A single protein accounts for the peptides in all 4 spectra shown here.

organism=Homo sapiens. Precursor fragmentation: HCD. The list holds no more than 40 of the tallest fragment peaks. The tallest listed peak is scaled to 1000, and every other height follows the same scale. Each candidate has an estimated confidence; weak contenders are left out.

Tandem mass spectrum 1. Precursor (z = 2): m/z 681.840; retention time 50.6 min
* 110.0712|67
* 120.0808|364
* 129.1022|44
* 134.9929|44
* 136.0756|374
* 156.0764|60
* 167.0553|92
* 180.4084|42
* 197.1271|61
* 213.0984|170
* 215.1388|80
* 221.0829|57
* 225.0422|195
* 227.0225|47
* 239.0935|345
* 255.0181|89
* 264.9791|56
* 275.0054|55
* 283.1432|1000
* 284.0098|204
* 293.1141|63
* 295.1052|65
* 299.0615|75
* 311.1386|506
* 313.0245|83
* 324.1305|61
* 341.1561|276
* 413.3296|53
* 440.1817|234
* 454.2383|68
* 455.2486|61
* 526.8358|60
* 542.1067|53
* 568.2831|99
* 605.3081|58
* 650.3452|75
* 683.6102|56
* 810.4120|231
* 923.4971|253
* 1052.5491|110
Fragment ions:
156.0764  y1 +H
213.0984  y2 +G
341.1561  y3 +Q
454.2383  y4 +I
568.2831  y5 +N
810.4120  y7 +EL
923.4971  y8 +L
1052.5491  y9 +E
311.1386  b2 +FY
440.1817  b3 +E
324.1305  y3-NH3
283.1432  a2
293.1141  int. YE
110.0712  Imm-H
120.0808  Imm-F
136.0756  Imm-Y
Top hit: FYELELNIQGH
Confidence in the match: 99%

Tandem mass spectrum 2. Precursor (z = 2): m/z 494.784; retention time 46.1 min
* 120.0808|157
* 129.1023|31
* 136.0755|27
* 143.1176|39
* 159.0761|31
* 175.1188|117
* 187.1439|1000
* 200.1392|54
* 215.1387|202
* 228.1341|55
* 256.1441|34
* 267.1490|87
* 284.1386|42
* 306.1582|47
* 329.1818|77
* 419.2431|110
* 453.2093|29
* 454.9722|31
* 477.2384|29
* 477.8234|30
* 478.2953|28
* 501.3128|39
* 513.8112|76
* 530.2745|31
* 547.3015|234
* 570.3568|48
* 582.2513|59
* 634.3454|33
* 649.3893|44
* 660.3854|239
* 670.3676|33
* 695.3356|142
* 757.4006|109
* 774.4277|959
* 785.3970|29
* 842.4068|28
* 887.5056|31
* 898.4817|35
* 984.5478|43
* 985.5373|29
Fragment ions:
175.1188  y1 +R
306.1582  y2 +M
419.2431  y3 +L
547.3015  y4 +Q
660.3854  y5 +L
774.4277  y6 +N
887.5056  y7 +L
215.1387  b2 +TL
329.1818  b3 +N
530.2745  y4-NH3
757.4006  y6-NH3
187.1439  a2
200.1392  int. LN-CO
228.1341  int. LN
Top hit: TLNLQLMR
Confidence in the match: 99%

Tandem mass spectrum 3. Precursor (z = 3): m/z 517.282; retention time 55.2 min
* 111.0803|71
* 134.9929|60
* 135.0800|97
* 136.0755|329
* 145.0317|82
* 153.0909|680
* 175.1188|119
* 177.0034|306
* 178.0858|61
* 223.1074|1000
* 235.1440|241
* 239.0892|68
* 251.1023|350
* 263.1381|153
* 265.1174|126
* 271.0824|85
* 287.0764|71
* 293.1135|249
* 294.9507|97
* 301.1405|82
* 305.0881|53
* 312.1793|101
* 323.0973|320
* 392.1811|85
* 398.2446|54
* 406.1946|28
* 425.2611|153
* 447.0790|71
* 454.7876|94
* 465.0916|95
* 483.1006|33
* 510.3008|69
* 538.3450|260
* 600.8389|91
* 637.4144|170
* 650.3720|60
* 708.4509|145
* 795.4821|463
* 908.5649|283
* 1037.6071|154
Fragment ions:
175.1188  y1 +R
312.1793  y2 +H
425.2611  y3 +I
538.3450  y4 +L
637.4144  y5 +V
708.4509  y6 +A
795.4821  y7 +S
398.2446  y7^2
908.5649  y8 +L
454.7876  y8^2
1037.6071  y9 +E
600.8389  y10^2 +Y
650.3720  y11^2 +V
251.1023  b2 +SY
510.3008  y9-H2O^2
223.1074  a2
235.1440  int. YV-CO
263.1381  int. YV
265.1174  int. YE-CO
293.1135  int. YE
392.1811  int. VYE
406.1946  int. YEL
136.0755  Imm-Y
Top hit: SYVYELSAVLIHR
Confidence in the match: 99%

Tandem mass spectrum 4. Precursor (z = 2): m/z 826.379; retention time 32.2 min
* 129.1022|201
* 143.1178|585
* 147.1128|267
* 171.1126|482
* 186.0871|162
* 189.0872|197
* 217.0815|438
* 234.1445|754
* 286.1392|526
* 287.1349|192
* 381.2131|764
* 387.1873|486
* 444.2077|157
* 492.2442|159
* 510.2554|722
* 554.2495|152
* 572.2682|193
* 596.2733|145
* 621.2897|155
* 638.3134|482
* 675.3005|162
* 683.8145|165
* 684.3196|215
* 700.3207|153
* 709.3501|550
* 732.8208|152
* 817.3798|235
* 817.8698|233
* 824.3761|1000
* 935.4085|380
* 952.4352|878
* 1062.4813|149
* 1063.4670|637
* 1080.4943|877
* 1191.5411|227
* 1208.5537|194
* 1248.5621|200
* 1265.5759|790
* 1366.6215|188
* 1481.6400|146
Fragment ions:
147.1128  y1 +K
234.1445  y2 +S
381.2131  y3 +F
510.2554  y4 +E
638.3134  y5 +Q
709.3501  y6 +A
824.3761  y7 +D
952.4352  y8 +Q
1080.4943  y9 +Q
1208.5537  y10 +Q
1265.5759  y11 +G
1366.6215  y12 +T
683.8145  y12^2
1481.6400  y13 +D
171.1126  b2 +GL
286.1392  b3 +D
387.1873  b4 +T
444.2077  b5 +G
572.2682  b6 +Q
700.3207  b7 +Q
129.1022  y1-H2O
492.2442  y4-H2O
621.2897  y5-NH3
935.4085  y8-NH3
1062.4813  y9-H2O
1063.4670  y9-NH3
675.3005  y12-NH3^2
732.8208  y13-NH3^2
143.1178  a2
817.3798  p-H2O^2
817.8698  p-NH3^2
186.0871  int. GQ
189.0872  int. DT-CO
217.0815  int. DT
287.1349  int. TGQ
684.3196  y12^2 13C
Top hit: GLDTGQQQDAQEFSK
Confidence in the match: 99%

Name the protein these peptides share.
Ubiquitin carboxyl-terminal hydrolase 48 (USP48, Q86UV5).

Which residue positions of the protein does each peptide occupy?
GLDTGQQQDAQEFSK (173-187), FYELELNIQGH (236-246), TLNLQLMR (291-298), SYVYELSAVLIHR (333-345).

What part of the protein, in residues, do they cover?
47 of 1035 residues; coverage 5%.